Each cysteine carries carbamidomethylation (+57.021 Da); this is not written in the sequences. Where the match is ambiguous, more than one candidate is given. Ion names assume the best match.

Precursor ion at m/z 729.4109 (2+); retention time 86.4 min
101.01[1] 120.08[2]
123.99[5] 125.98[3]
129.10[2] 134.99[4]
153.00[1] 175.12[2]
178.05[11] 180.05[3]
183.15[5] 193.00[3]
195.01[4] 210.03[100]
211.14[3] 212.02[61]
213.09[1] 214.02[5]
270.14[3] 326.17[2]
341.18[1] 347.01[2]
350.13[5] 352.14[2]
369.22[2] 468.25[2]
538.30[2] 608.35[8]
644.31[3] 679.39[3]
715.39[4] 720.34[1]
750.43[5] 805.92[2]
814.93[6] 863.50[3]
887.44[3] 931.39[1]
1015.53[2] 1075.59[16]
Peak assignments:
| m/z | ion |
|---|---|
| 175.12 | y1 |
| 270.14 | b3 |
| 369.22 | y3 |
| 538.30 | y11++ |
| 608.35 | y6 |
| 679.39 | y7 |
| 750.43 | y8 |
| 863.50 | y9 |
| 1075.59 | y11 |
Plausible peptides:
1) TAPLPDIAAPAAPPR	probable, 90%
Monoisotopic mass: 1456.8038 Da; Precursor error: +2.4 ppm; Intensity explained: 14%; Bond coverage: 8 of 14; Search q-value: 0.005; Protein: Type II secretion system protein E (xcpR, Q00512); Residues: 3-17; Species: Pseudomonas aeruginosa; Observed mass: 1456.807 Da; Termini: one end was not made by the enzyme

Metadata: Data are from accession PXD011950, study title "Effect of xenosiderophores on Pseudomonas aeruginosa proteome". Sample source (organism): Pseudomonas aeruginosa PAO1. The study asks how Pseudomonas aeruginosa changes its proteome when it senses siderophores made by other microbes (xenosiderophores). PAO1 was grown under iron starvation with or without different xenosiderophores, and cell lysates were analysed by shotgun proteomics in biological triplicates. Cells lysed by sonication; protein precipitated with ammonium acetate in methanol, reduced, alkylated and digested with trypsin; nanoLC-MS/MS on an EASY-nLC 1000 with a Q Exactive Plus, label-free shotgun proteomics. Experimental condition: strain: PAO1; material: cell lysate; medium: iron-starvation medium. The peptides result from digestion with trypsin.